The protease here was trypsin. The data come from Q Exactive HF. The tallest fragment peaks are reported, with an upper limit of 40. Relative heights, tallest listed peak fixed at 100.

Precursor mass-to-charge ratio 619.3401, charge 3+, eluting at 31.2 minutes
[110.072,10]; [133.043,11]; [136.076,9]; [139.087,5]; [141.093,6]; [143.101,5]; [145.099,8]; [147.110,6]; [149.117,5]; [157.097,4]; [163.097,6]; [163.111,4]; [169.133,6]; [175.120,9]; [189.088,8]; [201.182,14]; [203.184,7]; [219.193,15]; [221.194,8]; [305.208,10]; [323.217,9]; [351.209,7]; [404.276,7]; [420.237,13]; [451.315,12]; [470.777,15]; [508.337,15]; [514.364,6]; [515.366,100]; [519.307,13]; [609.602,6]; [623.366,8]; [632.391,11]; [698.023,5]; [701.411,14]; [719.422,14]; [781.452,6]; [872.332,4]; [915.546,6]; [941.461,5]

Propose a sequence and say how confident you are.
(itraq8)-DVISPVC(cam)GTDGK(itraq8)
Posterior probability: 0.99

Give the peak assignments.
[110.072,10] none; [133.043,11] imm(C(cam)); [136.076,9] none; [139.087,5] none; [141.093,6] none; [143.101,5] none; [145.099,8] none; [147.110,6] none; [149.117,5] none; [157.097,4] none; [163.097,6] none; [163.111,4] none; [169.133,6] none; [175.120,9] none; [189.088,8] none; [201.182,14] none; [203.184,7] none; [219.193,15] none; [221.194,8] none; [305.208,10] none; [323.217,9] none; [351.209,7] none; [404.276,7] none; [420.237,13] b1; [451.315,12] y1; [470.777,15] none; [508.337,15] y2; [514.364,6] none; [515.366,100] none; [519.307,13] b2; [609.602,6] none; [623.366,8] y3; [632.391,11] b3; [698.023,5] none; [701.411,14] b4-H2O; [719.422,14] b4; [781.452,6] none; [872.332,4] none; [915.546,6] b6; [941.461,5] y6

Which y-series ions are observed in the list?
y1, y2, y3 and y6.

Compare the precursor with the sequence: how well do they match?
The error is +0.8 ppm relative to the theoretical m/z of 619.3396.

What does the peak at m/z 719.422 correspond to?
For m/z 719.422, the assignment is b4: the first 4 residues (DVIS), charge 1+.